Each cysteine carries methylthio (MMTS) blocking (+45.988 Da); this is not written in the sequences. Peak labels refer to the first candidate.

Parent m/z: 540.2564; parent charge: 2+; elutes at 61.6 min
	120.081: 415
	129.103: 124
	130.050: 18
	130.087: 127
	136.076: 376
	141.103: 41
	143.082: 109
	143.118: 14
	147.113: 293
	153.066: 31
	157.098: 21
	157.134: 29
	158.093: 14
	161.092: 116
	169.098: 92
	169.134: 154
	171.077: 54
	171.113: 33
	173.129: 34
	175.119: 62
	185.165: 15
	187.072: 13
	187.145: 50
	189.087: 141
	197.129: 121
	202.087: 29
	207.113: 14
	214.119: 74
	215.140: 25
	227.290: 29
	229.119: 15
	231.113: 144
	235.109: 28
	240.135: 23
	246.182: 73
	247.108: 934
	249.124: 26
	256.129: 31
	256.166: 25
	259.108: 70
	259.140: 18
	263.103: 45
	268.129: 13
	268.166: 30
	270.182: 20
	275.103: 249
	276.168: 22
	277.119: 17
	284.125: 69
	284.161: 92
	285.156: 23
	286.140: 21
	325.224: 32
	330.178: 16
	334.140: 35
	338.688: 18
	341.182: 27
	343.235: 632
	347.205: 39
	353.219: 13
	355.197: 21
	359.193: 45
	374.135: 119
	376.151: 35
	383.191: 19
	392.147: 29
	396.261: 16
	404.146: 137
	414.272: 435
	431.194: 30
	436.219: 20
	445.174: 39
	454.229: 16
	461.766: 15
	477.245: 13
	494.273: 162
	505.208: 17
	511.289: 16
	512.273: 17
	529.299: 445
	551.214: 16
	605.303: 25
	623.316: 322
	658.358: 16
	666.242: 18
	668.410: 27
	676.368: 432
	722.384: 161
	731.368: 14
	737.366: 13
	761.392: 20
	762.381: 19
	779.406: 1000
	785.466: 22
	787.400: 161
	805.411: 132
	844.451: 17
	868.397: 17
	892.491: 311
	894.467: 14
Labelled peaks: 247.11 [a2], 343.24 [y3], 529.30 [y5], 414.27 [y4], 676.37 [y6], 120.08 [Imm-F], 136.08 [Imm-Y], 147.11 [y1], 275.10 [b2], 787.40 [y7-H2O], 169.13 [int. PV-CO], 404.15 [b3], 805.41 [y7], 130.09 [y1-NH3], 129.10 [y1-H2O], 197.13 [int. PV], 374.14 [int. EFD-H2O], 169.10 [int. AP], 246.18 [y2], 259.11 [int. EF-H2O], 284.13 [int. DAP], 263.10 [int. FD], 141.10 [int. AP-CO], 334.14 [int. FDA], 376.15 [a3], 325.22 [y3-H2O], 431.19 [int. FDAP], 268.17 [int. APV], 392.15 [int. EFD], 235.11 [int. FD-CO], 249.12 [int. EF-CO], 383.19 [int. DAPV], 666.24 [b5], 338.69 [y6++], 277.12 [int. EF], 512.27 [y5-NH3], 658.36 [y6-H2O], 396.26 [y4-H2O], 511.29 [y5-H2O], 551.21 [b4], 330.18 [y6-NH3++], 187.07 [int. DA]
Peptide: (-18.01)-EYEFDAPVK (0.75) / anything else (0.25)
Measured neutral mass: 1078.498 Da

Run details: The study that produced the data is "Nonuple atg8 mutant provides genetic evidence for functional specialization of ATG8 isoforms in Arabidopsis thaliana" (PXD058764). Material from Arabidopsis thaliana was analysed. Conditions of this sample: strain: Col-0; material: seedlings, 7-day-old; extract: streptavidin pull-down of biotinylated proteins, on-bead trypsin digest. Digested with trypsin. Peptides were fragmented with HCD and the spectra were recorded on Orbitrap Exploris 480.